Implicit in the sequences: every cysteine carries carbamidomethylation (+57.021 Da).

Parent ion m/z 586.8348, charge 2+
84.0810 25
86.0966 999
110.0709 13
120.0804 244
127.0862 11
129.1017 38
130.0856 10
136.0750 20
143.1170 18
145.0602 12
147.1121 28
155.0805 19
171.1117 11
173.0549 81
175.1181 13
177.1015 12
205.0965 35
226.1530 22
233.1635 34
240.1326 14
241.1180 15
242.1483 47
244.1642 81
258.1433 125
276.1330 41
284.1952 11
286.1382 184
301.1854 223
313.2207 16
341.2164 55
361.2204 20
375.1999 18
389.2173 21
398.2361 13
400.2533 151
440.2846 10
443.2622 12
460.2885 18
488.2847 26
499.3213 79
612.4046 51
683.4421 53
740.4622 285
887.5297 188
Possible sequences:
#1 N[Deamidated]GLFGAIVVGPK	very strong, 98%
Elemental formula: C55H89N13O15
Precursor mass error: -4.3 ppm
Backbone bonds with an ion: 10 of 11
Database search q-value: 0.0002
Protein match: Plastocyanin-like domain-containing protein (NITMOv2_3660, A0A0K2GHG0)
Protein positions: 1372-1383
Species: Nitrospira moscoviensis
Peak annotations: 147.1121 is y1; 244.1642 is y2; 301.1854 is y3; 400.2533 is y4; 499.3213 is y5; 612.4046 is y6; 683.4421 is y7; 740.4622 is y8; 887.5297 is y9; 173.0549 is b2; 286.1382 is b3; 129.1017 is y1-H2O; 130.0856 is y1-NH3; 226.1530 is y2-H2O; 145.0602 is a2; 258.1433 is a3; 127.0862 is internal-GP-CO; 143.1170 is internal-GL-CO; 155.0805 is internal-GP; 171.1117 is internal-GL; 177.1015 is internal-FG-CO; 205.0965 is internal-FG; 242.1483 is internal-GAI; 276.1330 is internal-FGA; 284.1952 is internal-AIV; 341.2164 is internal-GAIV; 375.1999 is internal-GLFG; 389.2173 is internal-LFGA; 84.0810 is immonium K-NH3; 86.0966 is immonium L/I; 120.0804 is immonium F

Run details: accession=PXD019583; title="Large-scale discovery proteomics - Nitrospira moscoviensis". The specimen is from Nitrospira moscoviensis. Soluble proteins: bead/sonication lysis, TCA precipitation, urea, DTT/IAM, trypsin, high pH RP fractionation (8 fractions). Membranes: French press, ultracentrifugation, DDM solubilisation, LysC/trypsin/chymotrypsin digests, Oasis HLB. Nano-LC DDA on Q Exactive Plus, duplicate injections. Conditions of this sample: run type: fraction series; strain: M-1; genome: NZ_CP011801.1; material: cells; medium: NOB mineral salts medium with nitrite; setting: membrane bioreactor, steady state; extract: soluble protein fraction, high pH reversed-phase fractionated; fraction: high pH fraction 6. Proteins were proteolysed with trypsin.